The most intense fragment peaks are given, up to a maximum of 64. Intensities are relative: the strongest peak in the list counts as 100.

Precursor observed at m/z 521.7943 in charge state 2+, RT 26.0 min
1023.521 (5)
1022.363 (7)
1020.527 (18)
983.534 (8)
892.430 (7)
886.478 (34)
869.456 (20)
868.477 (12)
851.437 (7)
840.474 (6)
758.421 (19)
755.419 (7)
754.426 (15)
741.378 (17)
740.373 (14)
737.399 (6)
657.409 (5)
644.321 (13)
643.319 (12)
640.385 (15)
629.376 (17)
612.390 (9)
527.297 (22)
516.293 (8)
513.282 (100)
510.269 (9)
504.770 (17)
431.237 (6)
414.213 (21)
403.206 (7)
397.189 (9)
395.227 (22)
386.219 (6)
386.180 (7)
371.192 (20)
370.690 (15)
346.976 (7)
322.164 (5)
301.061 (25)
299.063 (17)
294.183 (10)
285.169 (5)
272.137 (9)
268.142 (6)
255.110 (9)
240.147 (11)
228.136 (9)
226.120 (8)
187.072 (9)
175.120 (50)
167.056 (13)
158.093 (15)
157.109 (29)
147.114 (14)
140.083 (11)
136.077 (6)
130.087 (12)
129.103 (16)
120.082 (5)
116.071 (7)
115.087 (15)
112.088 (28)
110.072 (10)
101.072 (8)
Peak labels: 101.072 Imm-Q; 112.088 Imm-R-NH3; 157.109 y1-H2O; 158.093 y1-NH3; 175.120 y1; 228.136 LN internal; 268.142 b2-NH3; 272.137 y2-NH3; 285.169 b2; 371.192 QEL internal; 386.180 y3-NH3; 386.219 a3; 397.189 b3-NH3; 403.206 y3; 414.213 b3; 510.269 b4-NH3; 513.282 p-NH3²⁺; 516.293 y4; 527.297 b4; 612.390 a5; 629.376 y5; 640.385 b5; 737.399 b6-NH3; 754.426 b6; 758.421 y6; 840.474 a7; 851.437 b7-NH3; 868.477 b7; 869.456 y7-NH3; 886.478 y7
Peptide call: RQELLNNR
Confidence in the match: high
Next best: none
Mods: none
Elemental formula: C42H75N17O14
Precursor error: +5.9 ppm
Matched intensity: 58%
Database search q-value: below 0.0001
Source protein: Malate synthase (MLS1, Q5APD2)
Organism: Candida albicans
Precursor neutral mass: 1041.574 Da
Residues the ladder does not order: none

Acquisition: The specimen is from Candida albicans. Sample details: material: isolated mitochondria; extract: FASP trypsin digest. Proteins were cut into peptides with trypsin. Data were collected with HCD fragmentation on LTQ Orbitrap Elite.